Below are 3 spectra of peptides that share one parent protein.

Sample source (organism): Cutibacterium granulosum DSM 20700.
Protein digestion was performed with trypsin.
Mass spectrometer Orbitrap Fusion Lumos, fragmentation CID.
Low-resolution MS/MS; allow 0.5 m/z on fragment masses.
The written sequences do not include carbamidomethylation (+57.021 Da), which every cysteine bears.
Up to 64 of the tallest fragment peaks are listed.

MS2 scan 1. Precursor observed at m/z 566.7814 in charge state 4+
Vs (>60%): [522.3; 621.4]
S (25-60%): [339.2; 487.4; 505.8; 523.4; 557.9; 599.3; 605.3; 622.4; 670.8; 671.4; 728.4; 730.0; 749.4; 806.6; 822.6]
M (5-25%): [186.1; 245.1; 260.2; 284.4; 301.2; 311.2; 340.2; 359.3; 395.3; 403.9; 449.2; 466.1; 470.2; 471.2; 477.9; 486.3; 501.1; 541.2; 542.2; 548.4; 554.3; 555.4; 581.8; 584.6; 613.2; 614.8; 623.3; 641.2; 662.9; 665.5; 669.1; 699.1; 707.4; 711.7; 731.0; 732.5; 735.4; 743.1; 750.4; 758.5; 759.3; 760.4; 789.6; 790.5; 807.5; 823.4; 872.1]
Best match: CKPGSTTPHTDFEGQVYVLK - 99%
Annotated peaks: y5 (621.4), y4 (522.3), b13^2 (730.0), b15^2 (822.6), y5 iso1 (622.4), y6 (749.4), y7 (806.6), y4 iso1 (523.4), y10^2 (599.3), b12^2 (665.5), b16^2 (872.1), y7^2 (403.9), y3 (359.3), y2 (260.2), b7 or y6-NH3 (732.5), b6-H2O (613.2), b18^3 (669.1), y6 iso1 (750.4)

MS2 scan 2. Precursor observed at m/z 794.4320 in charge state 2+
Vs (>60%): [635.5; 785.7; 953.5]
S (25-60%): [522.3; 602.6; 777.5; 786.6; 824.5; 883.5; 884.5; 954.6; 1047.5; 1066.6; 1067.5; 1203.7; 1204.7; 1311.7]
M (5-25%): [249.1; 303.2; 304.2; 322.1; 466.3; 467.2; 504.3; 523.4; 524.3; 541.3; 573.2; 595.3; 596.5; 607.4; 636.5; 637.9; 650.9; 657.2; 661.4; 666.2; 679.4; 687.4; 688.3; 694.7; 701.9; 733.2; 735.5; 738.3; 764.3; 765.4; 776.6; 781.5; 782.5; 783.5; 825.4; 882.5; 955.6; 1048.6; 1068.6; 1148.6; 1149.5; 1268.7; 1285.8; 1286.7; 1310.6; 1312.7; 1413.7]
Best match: ISIAHIEYQTEKR - 99%
Annotated peaks: p-H2O^2 (785.7), y7 (953.5), b6 (635.5), y8 (1066.6), y7 iso1 (954.6), y8 iso1 (1067.5), y6 (824.5), y9^2 (602.6), y9 (1203.7), b5 (522.3), y9 iso1 (1204.7), y5 (661.4), y10^2 (637.9), y2 (303.2), b11-NH3 (1268.7), b11 (1285.8), y11^2 (694.7), b12 (1413.7), b6 iso1 (636.5), y6 iso1 (825.4), b11 iso1 (1286.7), b5-H2O (504.3), b5 iso1 (523.4)

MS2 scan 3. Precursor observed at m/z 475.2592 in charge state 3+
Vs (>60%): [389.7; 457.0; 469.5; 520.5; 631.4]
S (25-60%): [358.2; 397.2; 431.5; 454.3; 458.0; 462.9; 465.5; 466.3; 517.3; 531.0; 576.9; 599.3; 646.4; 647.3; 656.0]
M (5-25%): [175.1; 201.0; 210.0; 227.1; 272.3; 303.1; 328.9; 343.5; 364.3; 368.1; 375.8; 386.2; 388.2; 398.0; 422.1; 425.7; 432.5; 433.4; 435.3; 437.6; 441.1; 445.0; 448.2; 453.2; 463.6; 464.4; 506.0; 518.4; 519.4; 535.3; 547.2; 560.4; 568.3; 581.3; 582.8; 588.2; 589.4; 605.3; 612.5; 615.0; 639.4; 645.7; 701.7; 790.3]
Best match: LIHPVAM(ox)EEQLK - 99%
Annotated peaks: p-H2O^3 (469.5), b7^2 (389.7), b6 (631.4), y5 (646.4), y6^2 (397.2), b8^2 (454.3), y9^2 (531.0), y4 (517.3), y11^2 (656.0), y10^2 (599.3), b5 (560.4), b10^2 (582.8), b11^2 (639.4), b3 (364.3), b2 (227.1)

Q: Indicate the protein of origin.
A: Elongation factor Tu (tuf, U1G9Y4).

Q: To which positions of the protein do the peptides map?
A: ISIAHIEYQTEKR (65-77), CKPGSTTPHTDFEGQVYVLK (297-316), LIHPVAMEEQLK (366-377).

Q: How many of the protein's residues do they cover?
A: That is 45 of 397 residues, so 11%.